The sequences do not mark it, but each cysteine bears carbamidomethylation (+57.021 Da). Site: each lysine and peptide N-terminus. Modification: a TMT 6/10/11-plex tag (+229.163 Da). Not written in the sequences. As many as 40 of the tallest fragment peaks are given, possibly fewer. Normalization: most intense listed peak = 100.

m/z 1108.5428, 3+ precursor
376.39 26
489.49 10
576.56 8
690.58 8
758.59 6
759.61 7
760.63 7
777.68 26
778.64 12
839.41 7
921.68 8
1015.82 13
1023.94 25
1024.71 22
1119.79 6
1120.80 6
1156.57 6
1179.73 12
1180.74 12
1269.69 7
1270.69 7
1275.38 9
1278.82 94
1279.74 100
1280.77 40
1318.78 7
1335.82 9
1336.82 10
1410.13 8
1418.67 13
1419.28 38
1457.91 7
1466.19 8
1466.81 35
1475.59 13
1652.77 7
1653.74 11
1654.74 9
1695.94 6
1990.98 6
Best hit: LAEGSAYEEVPTSMMYSENDISNSIK, probability 0.90
Mods: only the fixed ones
Monoisotopic mass: 3322.5991 Da
Error: +2.3 ppm
Explained intensity: 41%
Backbone bonds with an ion: 11 of 25
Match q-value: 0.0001
Protein: 1-phosphatidylinositol 4,5-bisphosphate phosphodiesterase gamma-1 (PLCG1, P19174)
Observed mass: 3322.607 Da
Peak assignments: 376.39: y1, 489.49: y2, 576.56: y3, 690.58: y4, 758.59: b6, 759.61: y5-18, 760.63: y5-17, 777.68: y5, 778.64: y5+i, 921.68: b7, 1023.94: y16(2+), 1119.79: y8, 1120.80: y8+i, 1179.73: b9, 1278.82: b10, 1318.78: y10-17, 1335.82: y10

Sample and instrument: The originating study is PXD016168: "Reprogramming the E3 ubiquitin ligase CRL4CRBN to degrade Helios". The sample derives from Homo sapiens. Recorded for this sample: run type: fraction series; strain: Jurkat; material: cells; health: T-cell acute lymphoblastic leukemia cell line; time: 4 hours; tmt channels: vehicle (DMSO) x3, ALV1 1 µM, ALV2 1 µM; fraction: 19. Peptides were generated by digestion with trypsin. Acquired on Orbitrap Fusion Lumos with CID. MS2 resolution: low (0.5 m/z tolerance).